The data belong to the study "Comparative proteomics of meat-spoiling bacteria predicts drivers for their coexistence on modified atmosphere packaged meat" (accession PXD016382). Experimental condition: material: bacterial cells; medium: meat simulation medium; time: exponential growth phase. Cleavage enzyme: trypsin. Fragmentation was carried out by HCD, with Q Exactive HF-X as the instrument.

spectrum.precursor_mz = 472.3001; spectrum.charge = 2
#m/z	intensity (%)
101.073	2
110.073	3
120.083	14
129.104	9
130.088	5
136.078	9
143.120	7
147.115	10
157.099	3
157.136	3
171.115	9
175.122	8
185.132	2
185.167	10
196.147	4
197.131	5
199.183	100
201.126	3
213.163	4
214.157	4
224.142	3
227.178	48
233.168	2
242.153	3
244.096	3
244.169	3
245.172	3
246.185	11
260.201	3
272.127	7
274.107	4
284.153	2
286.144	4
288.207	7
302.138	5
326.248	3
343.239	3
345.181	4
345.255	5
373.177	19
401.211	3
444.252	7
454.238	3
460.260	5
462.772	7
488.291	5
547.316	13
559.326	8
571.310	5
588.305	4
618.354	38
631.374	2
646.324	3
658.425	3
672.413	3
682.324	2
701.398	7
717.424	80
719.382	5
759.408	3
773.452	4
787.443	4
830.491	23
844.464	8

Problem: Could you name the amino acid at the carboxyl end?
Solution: K (lysine).

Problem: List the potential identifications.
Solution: LLVASDVVK (0.99)

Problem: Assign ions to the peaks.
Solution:
- a2, 199.183
- y7, 717.424
- b2, 227.178
- y6, 618.354
- internal VASD, 373.177
- y5, 547.316
- y2, 246.185
- y1, 147.115
- internal LV-CO, 185.167
- y1-H2O, 129.104
- internal VA, 171.115
- internal VA-CO, 143.120
- y1-NH3, 130.088
- y3, 345.255
- internal SDV, 302.138
- internal LV, 213.163
- internal ASD, 274.107
- internal SDVV, 401.211
- b3, 326.248